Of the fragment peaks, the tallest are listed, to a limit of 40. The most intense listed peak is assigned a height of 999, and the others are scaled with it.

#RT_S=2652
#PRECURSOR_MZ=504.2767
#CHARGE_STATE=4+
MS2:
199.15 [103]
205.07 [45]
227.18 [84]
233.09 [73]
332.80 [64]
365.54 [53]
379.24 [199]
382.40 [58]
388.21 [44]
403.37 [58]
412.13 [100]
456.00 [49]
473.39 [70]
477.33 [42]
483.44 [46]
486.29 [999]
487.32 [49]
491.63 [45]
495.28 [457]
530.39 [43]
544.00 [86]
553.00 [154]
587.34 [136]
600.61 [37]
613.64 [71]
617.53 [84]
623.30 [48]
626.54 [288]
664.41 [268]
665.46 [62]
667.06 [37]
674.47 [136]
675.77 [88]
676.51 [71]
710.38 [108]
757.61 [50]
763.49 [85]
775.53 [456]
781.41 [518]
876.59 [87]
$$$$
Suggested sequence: SKKENTTTTLFVYEKPK, probability 99%
Modifications: none | Chemical formula: C91H148N22O29 | Calculated mass: 2013.0783 Da | Bond coverage: 8 of 16 | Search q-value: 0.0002 | Protein match: non-specific protein-tyrosine kinase (capB, A0A0H3K5M2) | Position in protein: 5-21 | Species: Staphylococcus aureus | Neutral mass: 2013.078 Da | Stretches of unproven order: S1-K2, K3-E4, T8-L10, E14-K17
Labelled peaks:
| m/z | ion |
|---|---|
| 199.15 | b2-NH3 |
| 227.18 | y2-NH3 |
| 332.80 | y5++ |
| 382.40 | y6++ |
| 473.39 | b4 |
| 483.44 | y4-H2O |
| 544.00 | b10-H2O++ |
| 553.00 | b10++ |
| 587.34 | b5 |
| 600.61 | y15+++ |
| 613.64 | y10++ |
| 617.53 | b11-H2O++ or b16-H2O+++ |
| 626.54 | b11++ |
| 664.41 | y5 |
| 665.46 | y5 isotope |
| 667.06 | b12-H2O++ |
| 675.77 | b12++ |
| 757.61 | b13++ |
| 763.49 | y6 |

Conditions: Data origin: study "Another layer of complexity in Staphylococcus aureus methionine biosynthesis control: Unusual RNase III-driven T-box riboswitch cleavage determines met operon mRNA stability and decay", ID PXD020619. Material from Staphylococcus aureus subsp. aureus str. Newman was analysed. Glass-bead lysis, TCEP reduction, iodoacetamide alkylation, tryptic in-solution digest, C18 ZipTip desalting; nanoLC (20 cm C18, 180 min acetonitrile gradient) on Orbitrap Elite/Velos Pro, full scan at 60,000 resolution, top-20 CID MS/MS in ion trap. Proteolytic enzyme: trypsin. Frag. method: CID. Fragment m/z values are accurate only to about 0.5.